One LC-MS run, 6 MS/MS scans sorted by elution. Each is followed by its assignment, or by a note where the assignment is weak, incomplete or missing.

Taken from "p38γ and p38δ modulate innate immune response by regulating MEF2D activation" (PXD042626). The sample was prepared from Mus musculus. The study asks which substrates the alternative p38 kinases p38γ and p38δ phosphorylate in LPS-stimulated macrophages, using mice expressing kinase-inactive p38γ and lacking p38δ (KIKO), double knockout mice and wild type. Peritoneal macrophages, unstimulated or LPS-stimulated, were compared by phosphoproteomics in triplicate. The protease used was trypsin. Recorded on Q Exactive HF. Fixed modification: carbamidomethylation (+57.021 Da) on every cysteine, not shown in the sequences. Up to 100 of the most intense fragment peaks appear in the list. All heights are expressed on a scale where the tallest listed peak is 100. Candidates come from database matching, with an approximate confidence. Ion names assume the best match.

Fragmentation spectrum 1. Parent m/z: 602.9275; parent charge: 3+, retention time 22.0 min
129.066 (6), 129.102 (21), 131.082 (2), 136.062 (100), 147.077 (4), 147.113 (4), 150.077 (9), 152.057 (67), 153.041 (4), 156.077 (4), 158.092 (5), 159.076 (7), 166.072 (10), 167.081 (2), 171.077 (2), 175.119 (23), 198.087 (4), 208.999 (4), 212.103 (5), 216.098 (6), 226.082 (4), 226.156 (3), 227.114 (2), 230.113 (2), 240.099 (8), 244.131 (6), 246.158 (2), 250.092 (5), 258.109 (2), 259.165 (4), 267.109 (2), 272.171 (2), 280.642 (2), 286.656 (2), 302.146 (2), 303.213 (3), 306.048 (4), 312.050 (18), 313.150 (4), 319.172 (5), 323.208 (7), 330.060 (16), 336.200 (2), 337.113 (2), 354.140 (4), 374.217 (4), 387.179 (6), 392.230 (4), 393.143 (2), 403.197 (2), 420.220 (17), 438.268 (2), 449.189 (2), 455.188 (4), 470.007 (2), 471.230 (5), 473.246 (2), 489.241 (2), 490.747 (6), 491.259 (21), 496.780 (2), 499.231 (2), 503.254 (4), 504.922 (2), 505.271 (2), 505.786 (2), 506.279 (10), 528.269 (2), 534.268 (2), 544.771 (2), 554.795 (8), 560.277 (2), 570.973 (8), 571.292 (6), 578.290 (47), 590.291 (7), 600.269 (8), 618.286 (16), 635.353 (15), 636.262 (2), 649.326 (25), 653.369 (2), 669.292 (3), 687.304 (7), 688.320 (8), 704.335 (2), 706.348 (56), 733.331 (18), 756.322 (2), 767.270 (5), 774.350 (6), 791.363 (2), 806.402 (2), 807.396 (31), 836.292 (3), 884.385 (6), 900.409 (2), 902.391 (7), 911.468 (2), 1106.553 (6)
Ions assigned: y1-NH3 (158.092), y1 (175.119), internal-GAS-H2O (198.087), internal-TGA-H2O (212.103), internal-GAS (216.098), b2-NH3 (227.114), internal-TGA (230.113), y6-H2O++ (280.642), y3-NH3 (302.146), y3 (319.172), b7++ (393.143), y4-NH3 (403.197), y4 (420.220), b5-H2O (471.230), y5-H2O (473.246), b5 (489.241), y5 (491.259), y6-H2O (560.277), y6 (578.290), a6 (590.291), b6-H2O (600.269), b6 (618.286), y7 (649.326), b7-H3PO4 (687.304), y8 (706.348), y16-H3PO4++ (733.331), b7-H2O (767.270), y9 (807.396), b9-H3PO4 (902.391)
Call: SRTGSES(ph)SQTGASATSGR
Estimated confidence: 0.85
Other candidates: SRTGSESS(ph)QTGASATSGR, 0.10
The site of the modification is ambiguous.
Theoretical neutral mass: 1805.7541 Da; Error: +3.6 ppm; Matched intensity: 41%; Taxon: Mus musculus; Neutral mass: 1805.761 Da

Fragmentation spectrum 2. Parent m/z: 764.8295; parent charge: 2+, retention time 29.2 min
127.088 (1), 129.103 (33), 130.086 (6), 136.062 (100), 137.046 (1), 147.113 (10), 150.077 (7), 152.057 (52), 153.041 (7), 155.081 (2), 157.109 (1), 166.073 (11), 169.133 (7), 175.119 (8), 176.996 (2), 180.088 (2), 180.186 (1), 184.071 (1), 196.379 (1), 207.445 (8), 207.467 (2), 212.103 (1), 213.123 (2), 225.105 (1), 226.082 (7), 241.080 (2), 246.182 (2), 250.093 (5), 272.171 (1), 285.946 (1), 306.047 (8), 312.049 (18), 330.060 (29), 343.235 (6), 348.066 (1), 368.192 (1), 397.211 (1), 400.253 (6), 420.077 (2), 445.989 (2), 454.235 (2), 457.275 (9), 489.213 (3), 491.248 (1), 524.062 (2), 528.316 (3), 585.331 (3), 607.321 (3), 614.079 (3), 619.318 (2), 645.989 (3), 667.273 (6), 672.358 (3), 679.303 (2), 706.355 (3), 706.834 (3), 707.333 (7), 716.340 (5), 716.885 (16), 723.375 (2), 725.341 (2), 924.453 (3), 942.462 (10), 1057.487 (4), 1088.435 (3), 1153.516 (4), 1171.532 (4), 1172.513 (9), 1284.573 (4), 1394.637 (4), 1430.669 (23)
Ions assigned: y1-H2O (129.103), y1-NH3 (130.086), y1 (147.113), y2 (246.182), y3 (343.235), y4 (400.253), y5 (457.275), b4 (489.213), y6 (528.316), y7 (585.331), y8 (672.358), y11-H3PO4 (942.462), y12-H3PO4 (1057.487), b12-H3PO4 (1088.435), y13-H3PO4 (1171.532), b14-H3PO4 (1284.573)
Call: KMNDSNS(ph)SGAGGPVK
Estimated confidence: 0.45
Other candidates: KMNDS(ph)NSSGAGGPVK, 0.35; KMNDSNSS(ph)GAGGPVK, 0.10
The site of the modification is ambiguous.
Taxon: Mus musculus; Neutral mass: 1527.644 Da

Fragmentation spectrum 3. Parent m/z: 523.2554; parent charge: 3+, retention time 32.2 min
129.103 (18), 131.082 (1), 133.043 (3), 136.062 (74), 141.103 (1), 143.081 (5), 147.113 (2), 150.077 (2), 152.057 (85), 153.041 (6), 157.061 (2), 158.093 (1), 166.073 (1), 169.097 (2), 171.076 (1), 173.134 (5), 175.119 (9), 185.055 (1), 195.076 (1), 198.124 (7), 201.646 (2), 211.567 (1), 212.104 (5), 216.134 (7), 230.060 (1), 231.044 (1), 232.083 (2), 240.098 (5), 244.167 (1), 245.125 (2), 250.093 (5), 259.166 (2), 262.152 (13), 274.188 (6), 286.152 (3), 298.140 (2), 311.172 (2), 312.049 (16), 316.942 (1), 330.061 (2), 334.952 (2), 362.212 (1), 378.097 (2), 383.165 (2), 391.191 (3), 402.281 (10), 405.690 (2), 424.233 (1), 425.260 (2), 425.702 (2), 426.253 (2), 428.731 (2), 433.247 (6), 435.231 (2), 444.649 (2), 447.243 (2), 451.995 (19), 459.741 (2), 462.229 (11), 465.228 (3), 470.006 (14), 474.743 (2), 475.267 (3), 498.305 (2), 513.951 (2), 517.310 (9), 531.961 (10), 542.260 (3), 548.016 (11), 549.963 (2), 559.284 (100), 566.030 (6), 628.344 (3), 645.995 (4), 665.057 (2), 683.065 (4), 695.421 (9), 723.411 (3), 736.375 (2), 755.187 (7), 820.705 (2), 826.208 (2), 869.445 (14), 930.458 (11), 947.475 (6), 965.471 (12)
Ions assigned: y1-NH3 (158.093), b2-H3PO4 (171.076), y1 (175.119), y2-NH3 (245.125), y2 (262.152), internal-PAE (298.140), internal-PNV (311.172), y3 (391.191), y8++ (435.231), y4 (462.229), y5-NH3 (542.260), y5 (559.284), y8 (869.445)
Call: S(ph)TSKSKPNVPAESR
Estimated confidence: 0.45
Other candidates: ST(ph)SKSKPNVPAESR, 0.25; STS(ph)KSKPNVPAESR, 0.20; STSKS(ph)KPNVPAESR, 0.10
The site of the modification is ambiguous.
Taxon: Mus musculus; Neutral mass: 1566.744 Da

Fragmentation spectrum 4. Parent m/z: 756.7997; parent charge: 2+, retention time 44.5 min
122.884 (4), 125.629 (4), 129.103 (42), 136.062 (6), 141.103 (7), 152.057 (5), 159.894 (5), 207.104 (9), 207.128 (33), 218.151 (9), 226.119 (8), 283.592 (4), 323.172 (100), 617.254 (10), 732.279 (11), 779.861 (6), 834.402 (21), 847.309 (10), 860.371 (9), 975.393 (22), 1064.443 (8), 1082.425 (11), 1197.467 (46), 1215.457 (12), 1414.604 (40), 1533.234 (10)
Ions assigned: y2 (218.151), y7 (834.402), y9 (1064.443), b10-H3PO4 (1082.425), b11-H3PO4 (1197.467)
Call: (pyro)-QAS(ph)VDDSREEDKA
Estimated confidence: 0.90
Other candidates: none
Theoretical neutral mass: 1511.5777 Da; Error: +4.7 ppm; Matched intensity: 21%; Taxon: Mus musculus; Neutral mass: 1511.585 Da

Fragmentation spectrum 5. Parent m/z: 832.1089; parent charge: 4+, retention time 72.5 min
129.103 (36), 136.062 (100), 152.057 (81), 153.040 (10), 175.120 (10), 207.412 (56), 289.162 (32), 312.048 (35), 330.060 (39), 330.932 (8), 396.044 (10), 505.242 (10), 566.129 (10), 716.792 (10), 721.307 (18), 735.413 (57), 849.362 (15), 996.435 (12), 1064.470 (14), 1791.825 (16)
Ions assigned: y1 (175.120), y3 (289.162), y5 (505.242), y7 (721.307), y8 (849.362), y18-NH3++ (996.435), y10 (1064.470)
Call: TKEY(ph)VSNDATQSDDEEKLQSQQTDTDGGR
Estimated confidence: 0.20
Other candidates: T(ph)KEYVSNDATQSDDEEKLQSQQTDTDGGR, 0.15; TKEYVS(ph)NDATQSDDEEKLQSQQTDTDGGR, 0.10; TKEYVSNDATQS(ph)DDEEKLQSQQTDTDGGR, 0.10; something else, 0.45
The site of the modification is ambiguous.
Neutral mass: 3324.406 Da

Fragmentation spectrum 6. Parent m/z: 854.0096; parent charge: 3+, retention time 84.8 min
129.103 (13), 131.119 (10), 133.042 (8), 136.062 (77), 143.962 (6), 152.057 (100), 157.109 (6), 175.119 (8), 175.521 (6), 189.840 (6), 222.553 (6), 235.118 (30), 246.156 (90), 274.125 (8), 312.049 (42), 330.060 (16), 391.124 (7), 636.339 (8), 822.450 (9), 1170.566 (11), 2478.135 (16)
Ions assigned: imm C(cam) (133.042), y1-H2O (157.109), y1 (175.119), y2 (246.156), b2 (274.125), y5 (636.339), y7 (822.450)
Call: LCPHEQEDADCSS(ph)ESVKFDAR
Estimated confidence: 0.45
Other candidates: LCPHEQEDADCS(ph)SESVKFDAR, 0.40; something else, 0.15
The site of the modification is ambiguous.
Taxon: Mus musculus; Neutral mass: 2559.007 Da